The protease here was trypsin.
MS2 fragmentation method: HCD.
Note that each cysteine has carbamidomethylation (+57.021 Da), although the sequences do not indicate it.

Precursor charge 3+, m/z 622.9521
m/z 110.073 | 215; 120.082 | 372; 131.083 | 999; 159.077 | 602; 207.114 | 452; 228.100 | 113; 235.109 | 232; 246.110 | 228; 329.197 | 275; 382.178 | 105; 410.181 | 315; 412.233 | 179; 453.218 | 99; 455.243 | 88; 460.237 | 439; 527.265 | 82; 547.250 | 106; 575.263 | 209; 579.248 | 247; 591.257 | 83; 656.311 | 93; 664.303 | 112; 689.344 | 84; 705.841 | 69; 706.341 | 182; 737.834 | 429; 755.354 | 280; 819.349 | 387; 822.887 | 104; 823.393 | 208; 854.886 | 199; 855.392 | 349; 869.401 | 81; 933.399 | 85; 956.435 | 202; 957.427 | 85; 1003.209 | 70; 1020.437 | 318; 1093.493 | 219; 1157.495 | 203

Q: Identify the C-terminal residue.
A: The residue is arginine (R).

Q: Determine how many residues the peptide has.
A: The peptide is 17 residues long.

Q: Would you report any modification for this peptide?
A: Yes, this peptide has oxidation on M12.

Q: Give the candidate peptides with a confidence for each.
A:
* SASFFAVHSNPM(ox)DMPGR (secure)

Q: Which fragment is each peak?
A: immonium H (110.073) | immonium F (120.082) | a2 (131.083) | b2 (159.077) | int SF-28 (207.114) | b3-18 (228.100) | int SF (235.109) | b3 (246.110) | y3 (329.197) | int SFF (382.178) | y7^2+ (410.181) | int ASFF (453.218) | int FAVH (455.243) | y4 (460.237) | y10-64^2+ (547.250) | y5 (575.263) | y10^2+ (579.248) | y12^2+ (664.303) | y13-64^2+ (705.841) | y13^2+ (737.834) | y7-64 (755.354) | y7 (819.349) | y15-64^2+ (822.887) | y15^2+ (854.886) | y15^2+ isotope (855.392) | y8-64 (869.401) | y8 (933.399) | y9-64 (956.435) | y9 (1020.437) | y10-64 (1093.493) | y10 (1157.495)

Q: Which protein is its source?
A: Folliculin-interacting protein 1 (FNIP1, Q8TF40), residues 230 to 246.

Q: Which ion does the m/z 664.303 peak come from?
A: What appears at m/z 664.303 is y12^2+, namely the last 12 residues (AVHSNPMDMPGR), charge 2+.